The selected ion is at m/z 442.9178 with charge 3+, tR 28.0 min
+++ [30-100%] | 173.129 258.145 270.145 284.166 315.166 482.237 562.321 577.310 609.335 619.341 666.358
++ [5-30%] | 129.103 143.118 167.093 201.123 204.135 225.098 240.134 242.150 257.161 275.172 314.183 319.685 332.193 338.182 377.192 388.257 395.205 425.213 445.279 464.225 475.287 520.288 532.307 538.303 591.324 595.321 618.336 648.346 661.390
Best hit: SLH[+57.0215]SIAVSSIQK, weak, 60% or [+57.0215]-SLHSIAVSSIQK, very weak, 10% or another sequence or form, very weak, 30%
The doubt is over which residue is modified.
Precursor neutral mass: 1325.732 Da
Assigned peaks for the leading candidate: y2+ +QK = 275.172, y3+ +I = 388.257, y4+ +S = 475.287, y5+ +S = 562.321, y6+ +V = 661.390, b2+ +SL = 201.123, b3+ +H[+57.0215] = 395.205, b4+ +S = 482.237, b5+ +I = 595.321, b6+ +A = 666.358, y1-H2O+ = 129.103, y2-H2O+ = 257.161, y2-NH3+ = 258.145, b3-H2O+ = 377.192, b4-H2O+ = 464.225, b5-H2O+ = 577.310, b6-H2O+ = 648.346, a2+ = 173.129, internal IQ = 242.150

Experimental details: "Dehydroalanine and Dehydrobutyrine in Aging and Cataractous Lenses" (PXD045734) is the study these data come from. Sample species: Homo sapiens. Recorded for this sample: material: lens fiber cells; extract: urea-insoluble fraction. The protease used was trypsin. Note that the data were acquired on Q Exactive with HCD fragmentation.